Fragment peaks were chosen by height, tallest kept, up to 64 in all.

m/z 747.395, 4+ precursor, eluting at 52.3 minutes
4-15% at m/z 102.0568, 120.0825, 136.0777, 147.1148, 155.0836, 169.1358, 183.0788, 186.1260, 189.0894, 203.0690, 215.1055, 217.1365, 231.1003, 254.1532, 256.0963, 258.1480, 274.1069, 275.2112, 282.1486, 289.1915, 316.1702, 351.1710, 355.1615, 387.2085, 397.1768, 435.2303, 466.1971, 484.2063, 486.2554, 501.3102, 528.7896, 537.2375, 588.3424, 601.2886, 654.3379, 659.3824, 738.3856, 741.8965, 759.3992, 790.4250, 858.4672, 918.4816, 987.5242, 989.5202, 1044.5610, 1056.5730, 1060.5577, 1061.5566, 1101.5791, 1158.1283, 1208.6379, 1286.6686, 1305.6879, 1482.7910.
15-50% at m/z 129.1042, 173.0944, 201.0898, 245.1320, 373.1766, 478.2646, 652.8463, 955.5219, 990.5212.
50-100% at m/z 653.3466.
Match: EAVDSAVIDIAEKYPVTETPVEEPEKK (90%)
Modifications: none | Theoretical neutral mass: 2985.5070 Da | Matched intensity: 44% | Cleavages seen: 13 of 26 | Species: Carnobacterium divergens | Measured neutral mass: 2985.551 Da | Residues whose order the peaks leave open: E1-A2, V3-V7, D9-I10, A11-Y14, P15-V16, T17-E18, P24-E25
Fragment matches:
a1	102.0568
y1-H2O	129.1042
immonium Y	136.0777
y1	147.1148
a2	173.0944
b2-H2O	183.0788
b2	201.0898
internal DSA-H2O	256.0963
internal SAV	258.1480
internal DSA	274.1069
y2	275.2112
b3-H2O	282.1486
internal AVDS	373.1766
b4-H2O	397.1768
y8++	478.2646
b5-H2O	484.2063
y4	501.3102
y9++	528.7896
y13++	741.8965
y6	759.3992
y7	858.4672
y8	955.5219
y17++	987.5242
y9	1056.5730
y19++	1101.5791
y20++	1158.1283
y11	1286.6686
y13	1482.7910

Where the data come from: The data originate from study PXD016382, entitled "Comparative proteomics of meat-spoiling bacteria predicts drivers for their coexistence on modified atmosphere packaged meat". Conditions of this sample: material: bacterial cells; medium: meat simulation medium; time: exponential growth phase. Protein digestion was performed with trypsin. The spectra come from Q Exactive HF-X, and fragmentation was by HCD.